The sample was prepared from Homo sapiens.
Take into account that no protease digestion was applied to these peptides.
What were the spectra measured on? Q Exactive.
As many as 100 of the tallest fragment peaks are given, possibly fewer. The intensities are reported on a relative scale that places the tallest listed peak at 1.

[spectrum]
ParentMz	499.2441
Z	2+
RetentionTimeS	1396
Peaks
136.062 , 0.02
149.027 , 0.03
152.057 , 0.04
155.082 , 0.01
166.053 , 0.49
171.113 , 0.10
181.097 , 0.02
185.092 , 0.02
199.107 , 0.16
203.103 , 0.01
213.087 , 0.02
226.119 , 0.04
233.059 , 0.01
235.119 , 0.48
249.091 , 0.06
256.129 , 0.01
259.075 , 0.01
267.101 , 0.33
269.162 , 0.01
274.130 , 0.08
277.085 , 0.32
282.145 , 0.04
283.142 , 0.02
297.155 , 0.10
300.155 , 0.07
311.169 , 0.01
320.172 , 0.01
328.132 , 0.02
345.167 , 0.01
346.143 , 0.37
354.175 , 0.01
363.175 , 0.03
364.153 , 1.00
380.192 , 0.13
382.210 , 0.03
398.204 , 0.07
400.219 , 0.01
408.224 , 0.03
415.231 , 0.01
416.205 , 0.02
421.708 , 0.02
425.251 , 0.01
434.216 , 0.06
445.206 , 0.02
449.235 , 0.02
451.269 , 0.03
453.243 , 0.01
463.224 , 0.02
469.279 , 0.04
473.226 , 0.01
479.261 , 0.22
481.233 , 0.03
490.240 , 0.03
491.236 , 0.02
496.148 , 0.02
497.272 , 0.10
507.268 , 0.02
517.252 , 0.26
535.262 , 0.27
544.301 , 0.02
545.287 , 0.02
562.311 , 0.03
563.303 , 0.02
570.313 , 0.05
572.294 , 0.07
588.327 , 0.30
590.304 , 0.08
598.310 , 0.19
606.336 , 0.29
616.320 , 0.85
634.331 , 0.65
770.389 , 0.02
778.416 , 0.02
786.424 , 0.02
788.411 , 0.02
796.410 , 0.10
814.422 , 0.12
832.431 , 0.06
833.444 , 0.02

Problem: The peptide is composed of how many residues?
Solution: 10 residues long.

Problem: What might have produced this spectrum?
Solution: HPGAATVPTM[+15.9949]
Estimated confidence: very high

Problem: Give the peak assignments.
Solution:
364.153 y3
616.320 b7-H2O
634.331 b7
166.053 y1
235.119 b2
346.143 y3-H2O
267.101 y2
606.336 a7
535.262 b6
517.252 b6-H2O
199.107 internal PT
814.422 b9-H2O
497.272 internal PGAATV
297.155 internal PGAA
171.113 internal PT-CO
274.130 b3-H2O
300.155 y3-CH4SO
398.204 internal PGAAT
249.091 y2-H2O
434.216 b5
832.431 b9
226.119 internal PGA
363.175 b4
490.240 p-H2O++
463.224 y4
181.097 internal PT-H2O
416.205 b5-H2O
507.268 a6
345.167 b4-H2O
203.103 y2-CH4SO
155.082 internal PG

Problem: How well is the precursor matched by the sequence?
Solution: Calc. m/z 499.2422, error +3.8 ppm.